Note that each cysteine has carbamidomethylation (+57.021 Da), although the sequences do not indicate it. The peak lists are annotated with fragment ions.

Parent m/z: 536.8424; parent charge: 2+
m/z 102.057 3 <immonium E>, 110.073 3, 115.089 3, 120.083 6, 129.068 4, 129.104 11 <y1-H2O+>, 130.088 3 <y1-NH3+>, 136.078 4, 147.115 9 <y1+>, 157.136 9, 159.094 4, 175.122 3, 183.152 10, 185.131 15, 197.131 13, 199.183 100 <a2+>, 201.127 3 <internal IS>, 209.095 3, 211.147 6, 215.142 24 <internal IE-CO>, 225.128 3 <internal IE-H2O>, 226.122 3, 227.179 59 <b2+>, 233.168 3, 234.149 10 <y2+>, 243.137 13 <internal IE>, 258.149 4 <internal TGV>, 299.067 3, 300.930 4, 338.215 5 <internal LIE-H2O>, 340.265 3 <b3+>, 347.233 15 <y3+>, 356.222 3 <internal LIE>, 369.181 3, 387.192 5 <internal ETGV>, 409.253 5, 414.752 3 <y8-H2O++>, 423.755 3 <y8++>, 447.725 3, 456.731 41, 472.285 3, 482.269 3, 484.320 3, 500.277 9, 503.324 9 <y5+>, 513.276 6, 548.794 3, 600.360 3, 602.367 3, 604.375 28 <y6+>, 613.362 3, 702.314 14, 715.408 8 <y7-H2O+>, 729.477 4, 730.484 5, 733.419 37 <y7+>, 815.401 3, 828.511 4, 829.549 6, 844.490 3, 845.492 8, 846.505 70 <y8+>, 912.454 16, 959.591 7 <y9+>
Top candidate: LLIETGVISK, probability 0.99
Modified residues: none
Matched intensity: 64%
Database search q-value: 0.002
Source protein: Large ribosomal subunit protein uL15 (rplO, A0A1D2LJQ8)
Position in protein: 95-104
Neutral mass: 1071.670 Da
Peptide ends: one end was not made by the enzyme

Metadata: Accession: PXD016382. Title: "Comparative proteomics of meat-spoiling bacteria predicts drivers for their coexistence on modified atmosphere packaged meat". Sample conditions: material: bacterial cells; medium: meat simulation medium; time: exponential growth phase. The proteins were cleaved with trypsin. Fragmentation was carried out by HCD, with Q Exactive HF-X as the instrument.